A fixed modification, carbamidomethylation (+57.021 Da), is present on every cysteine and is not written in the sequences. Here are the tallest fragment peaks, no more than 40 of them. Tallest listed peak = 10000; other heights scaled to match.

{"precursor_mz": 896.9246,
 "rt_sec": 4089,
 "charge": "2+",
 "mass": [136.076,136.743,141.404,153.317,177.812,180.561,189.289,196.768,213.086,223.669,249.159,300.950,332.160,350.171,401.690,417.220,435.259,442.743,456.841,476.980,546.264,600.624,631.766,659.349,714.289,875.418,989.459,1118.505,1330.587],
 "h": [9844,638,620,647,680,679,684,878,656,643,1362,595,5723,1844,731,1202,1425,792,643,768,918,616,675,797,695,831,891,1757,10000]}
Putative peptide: VSYIPDENSELEGGQR
Confidence in the match: 0.99
Close rivals: none close
Calculated monoisotopic mass: 1791.8275 Da | Mass error: +4.0 ppm | Matched intensity: 71% | Cleavages seen: 8 of 15 | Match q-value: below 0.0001 | Observed mass: 1791.835 Da
Assignments: 417.220 (y4); 546.264 (y5); 659.349 (y6); 875.418 (y8); 989.459 (y9); 1118.505 (y10); 1330.587 (y12); 350.171 (b3); 332.160 (b3-H2O); 213.086 (PD internal); 136.076 (immonium Y)

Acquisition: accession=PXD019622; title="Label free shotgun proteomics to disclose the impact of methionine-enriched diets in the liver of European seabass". The sample was obtained from Dicentrarchus labrax. The sample: material: liver; time: 85 days of feeding. Proteins were proteolysed with trypsin. Tandem mass spectra were obtained on Q Exactive.